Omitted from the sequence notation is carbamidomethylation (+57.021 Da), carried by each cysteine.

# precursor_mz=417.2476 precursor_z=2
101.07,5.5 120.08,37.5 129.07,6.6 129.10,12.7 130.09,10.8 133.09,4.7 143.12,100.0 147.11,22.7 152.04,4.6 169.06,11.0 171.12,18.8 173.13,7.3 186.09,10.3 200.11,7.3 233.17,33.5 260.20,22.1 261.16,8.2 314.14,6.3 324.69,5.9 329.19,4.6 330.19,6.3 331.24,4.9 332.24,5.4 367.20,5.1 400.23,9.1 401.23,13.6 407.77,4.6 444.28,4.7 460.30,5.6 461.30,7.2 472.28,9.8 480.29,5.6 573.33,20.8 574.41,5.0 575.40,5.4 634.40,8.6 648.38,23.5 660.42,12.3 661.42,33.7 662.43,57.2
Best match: FITPDLK - 0.99
Mods: none
Calculated monoisotopic mass: 832.4695 Da
Precursor mass error: +13.4 ppm
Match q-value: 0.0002
Species: Carnobacterium divergens
Neutral mass: 832.481 Da
Peak identities: 120.08: imm. F, 129.10: y(1)-18, 130.09: y(1)-17, 147.11: y(1), 233.17: a(2), 260.20: y(2), 261.16: b(2), 314.14: TPD internal, 472.28: y(4)

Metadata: Conditions of this sample: material: bacterial cells; medium: meat simulation medium; time: exponential growth phase. The peptides come from proteins digested with trypsin. MS2 spectra: HCD, acquired on Q Exactive HF-X.